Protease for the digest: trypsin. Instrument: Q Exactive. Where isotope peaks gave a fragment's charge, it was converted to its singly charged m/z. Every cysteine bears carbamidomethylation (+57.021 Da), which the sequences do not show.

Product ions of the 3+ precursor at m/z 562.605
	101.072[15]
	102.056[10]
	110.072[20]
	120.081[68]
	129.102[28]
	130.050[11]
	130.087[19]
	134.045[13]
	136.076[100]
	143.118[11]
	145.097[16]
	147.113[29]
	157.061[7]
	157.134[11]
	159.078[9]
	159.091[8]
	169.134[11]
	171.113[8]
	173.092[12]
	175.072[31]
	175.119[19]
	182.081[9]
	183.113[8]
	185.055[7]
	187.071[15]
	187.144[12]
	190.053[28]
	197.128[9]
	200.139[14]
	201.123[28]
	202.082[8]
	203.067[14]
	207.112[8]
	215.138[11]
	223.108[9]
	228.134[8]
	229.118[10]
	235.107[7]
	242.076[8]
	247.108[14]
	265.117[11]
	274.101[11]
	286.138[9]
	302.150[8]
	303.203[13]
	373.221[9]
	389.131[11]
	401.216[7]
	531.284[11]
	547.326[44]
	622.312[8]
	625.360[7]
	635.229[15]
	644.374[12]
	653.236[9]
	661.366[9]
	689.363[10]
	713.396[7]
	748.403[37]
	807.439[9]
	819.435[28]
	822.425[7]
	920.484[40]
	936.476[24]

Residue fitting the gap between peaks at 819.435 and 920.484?
The spacing comes out at 101.049. That corresponds to threonine (T), residue mass 101.048.

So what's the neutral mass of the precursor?
It comes to 1684.793 Da, via (m/z − 1.00728) × 3.

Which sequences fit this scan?
  DSGEYTITASNPFGVK [99%]

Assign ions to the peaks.
102.056	Imm-E
120.081	Imm-F
129.102	y1-H2O
130.087	y1-NH3
136.076	Imm-Y
145.097	internal TA-CO
147.113	y1
159.078	internal AS
173.092	internal TA
175.072	a2
185.055	b2-H2O
187.071	internal GE
187.144	internal TI-CO
197.128	internal TI-H2O
202.082	internal SN
203.067	b2
215.138	internal TI
242.076	b3-H2O
247.108	internal YT-H2O
265.117	internal YT
274.101	internal SGE
302.150	internal PFG
303.203	y3
389.131	b4
401.216	y8-H2O^2
547.326	y5
635.229	b6-H2O
653.236	b6
661.366	y6
748.403	y7
819.435	y8
920.484	y9

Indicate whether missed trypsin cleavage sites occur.
Missed sites: 0.